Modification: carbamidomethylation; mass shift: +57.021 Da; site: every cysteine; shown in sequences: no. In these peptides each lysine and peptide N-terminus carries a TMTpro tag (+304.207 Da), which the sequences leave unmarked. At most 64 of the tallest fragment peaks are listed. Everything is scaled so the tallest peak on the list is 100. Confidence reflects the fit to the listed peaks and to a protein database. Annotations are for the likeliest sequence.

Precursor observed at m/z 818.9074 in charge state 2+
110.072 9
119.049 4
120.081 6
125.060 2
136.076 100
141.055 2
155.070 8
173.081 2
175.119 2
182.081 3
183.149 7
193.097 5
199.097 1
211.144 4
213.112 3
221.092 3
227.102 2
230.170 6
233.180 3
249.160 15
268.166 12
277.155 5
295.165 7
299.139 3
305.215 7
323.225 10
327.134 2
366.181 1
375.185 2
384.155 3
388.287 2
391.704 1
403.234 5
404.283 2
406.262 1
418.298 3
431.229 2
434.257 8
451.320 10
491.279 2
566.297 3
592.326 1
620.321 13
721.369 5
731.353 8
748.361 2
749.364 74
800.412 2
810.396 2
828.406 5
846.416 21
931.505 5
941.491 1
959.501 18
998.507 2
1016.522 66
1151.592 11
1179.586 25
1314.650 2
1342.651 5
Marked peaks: 136.076 (imm(Y)), 182.081 (y1), 183.149 (internal-PL-CO), 193.097 (internal-GY-CO), 211.144 (internal-PL), 221.092 (internal-GY), 227.102 (internal-EP), 268.166 (internal-PLG), 277.155 (y2-H2O), 295.165 (y2), 299.139 (internal-YY-CO), 305.215 (cleaved tag), 327.134 (internal-YY), 384.155 (internal-GYY), 406.262 (a1), 431.229 (internal-PLGY), 434.257 (b1), 491.279 (b2), 592.326 (a3), 620.321 (b3), 721.369 (a4), 731.353 (b4-H2O), 749.364 (b4), 810.396 (parent-NH3++), 828.406 (b5-H2O), 846.416 (b5), 931.505 (a6), 941.491 (b6-H2O), 959.501 (b6), 998.507 (b7-H2O), 1016.522 (b7), 1151.592 (a8), 1179.586 (b8), 1314.650 (a9), 1342.651 (b9)
Interpretation: EGEEPLGYYIY
Confidence: very strong
Could also be: none
PTMs: only the fixed ones
Formula: C71[13C]7H110N12[15N]2O24
Monoisotopic mass: 1635.7993 Da
Mass error: +0.6 ppm
Intensity explained: 81%
Backbone bonds with an ion: 10 of 10
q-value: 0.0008
From protein: Myomesin-3 (MYOM3, A0A9F2N3M7)
Termini: one end was not made by the enzyme

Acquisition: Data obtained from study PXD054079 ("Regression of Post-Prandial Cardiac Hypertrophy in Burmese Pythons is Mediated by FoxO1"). Organism: Python bivittatus. Conditions of this sample: material: heart ventricle tissue; mixed: pooled feeding timepoints (TMT multiplex). Digestion: trypsin. MS instrument: Q Exactive HF-X. Multiply charged fragments may be listed at their singly charged m/z, since the data were charge-deconvoluted.